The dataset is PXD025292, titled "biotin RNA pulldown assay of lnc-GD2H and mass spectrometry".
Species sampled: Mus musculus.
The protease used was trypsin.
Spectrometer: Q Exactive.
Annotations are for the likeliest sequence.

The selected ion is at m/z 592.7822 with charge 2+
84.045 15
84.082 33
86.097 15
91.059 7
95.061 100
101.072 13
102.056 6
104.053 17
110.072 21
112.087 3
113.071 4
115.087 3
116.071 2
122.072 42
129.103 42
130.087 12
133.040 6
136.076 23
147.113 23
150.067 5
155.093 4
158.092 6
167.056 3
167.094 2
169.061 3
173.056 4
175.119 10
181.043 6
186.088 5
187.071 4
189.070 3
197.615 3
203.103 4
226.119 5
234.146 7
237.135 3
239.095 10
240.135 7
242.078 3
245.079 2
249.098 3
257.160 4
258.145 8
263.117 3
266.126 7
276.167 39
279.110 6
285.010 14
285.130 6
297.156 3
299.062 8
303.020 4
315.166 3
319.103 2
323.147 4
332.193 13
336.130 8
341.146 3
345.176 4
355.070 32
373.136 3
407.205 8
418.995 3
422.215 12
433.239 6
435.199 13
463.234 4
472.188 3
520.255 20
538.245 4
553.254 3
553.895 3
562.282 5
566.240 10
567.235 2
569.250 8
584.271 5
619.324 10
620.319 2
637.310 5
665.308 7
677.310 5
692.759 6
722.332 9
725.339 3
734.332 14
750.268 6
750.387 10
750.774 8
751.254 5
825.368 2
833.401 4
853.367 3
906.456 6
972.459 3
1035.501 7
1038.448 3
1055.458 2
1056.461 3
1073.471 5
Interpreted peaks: none made
Plausible peptides: unassigned
Measured neutral mass: 1183.550 Da